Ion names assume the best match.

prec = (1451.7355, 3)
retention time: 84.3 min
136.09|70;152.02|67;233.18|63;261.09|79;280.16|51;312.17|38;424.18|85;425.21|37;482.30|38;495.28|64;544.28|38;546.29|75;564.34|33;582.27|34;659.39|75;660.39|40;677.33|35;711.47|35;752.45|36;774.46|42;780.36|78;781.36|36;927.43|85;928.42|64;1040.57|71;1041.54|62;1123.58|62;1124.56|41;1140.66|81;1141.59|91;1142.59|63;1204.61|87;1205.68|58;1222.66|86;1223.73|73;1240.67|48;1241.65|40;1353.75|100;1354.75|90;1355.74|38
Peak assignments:
mz,ion
546.29,y5
659.39,y6 +L
774.46,y7 +D
1204.61,y11
1140.66,y22²⁺
544.28,b5
780.36,b7 +VH
927.43,b8 +F
1040.57,b9 +L
1141.59,b10 +T
1240.67,b11 +V
1353.75,b12 +I
677.33,b12²⁺
1123.58,b10-H2O
136.09,immonium Y
660.39,y6 iso1
781.36,b7 iso1
928.42,b8 iso1
1124.56,b10-H2O iso1
1142.59,b10 iso1
1205.68,y11 iso1
1241.65,b11 iso1
1354.75,b12 iso1
Top candidate: IDDAEVHFLTVIPSLPYYASLGLAYSAELPAM[+15.9949]DDLKAEAK (very likely, 90%)
Molecular formula: C199H306N44O63S
Theoretical neutral mass: 4352.1814 Da
Precursor error: +0.7 ppm
Intensity explained: 62%
Bond coverage: 12 of 39
Protein: Universal stress protein F (uspF, P0A4P7)

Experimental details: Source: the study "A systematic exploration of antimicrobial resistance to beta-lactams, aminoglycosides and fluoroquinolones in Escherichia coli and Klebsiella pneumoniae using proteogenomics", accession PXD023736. The sample is from Escherichia coli. Experimental condition: material: cell pellet; medium: Mueller-Hinton II broth; time: overnight culture. Digested with trypsin. MS/MS on Orbitrap Fusion Lumos, fragmentation by HCD. Fragment tolerance: 0.5 m/z.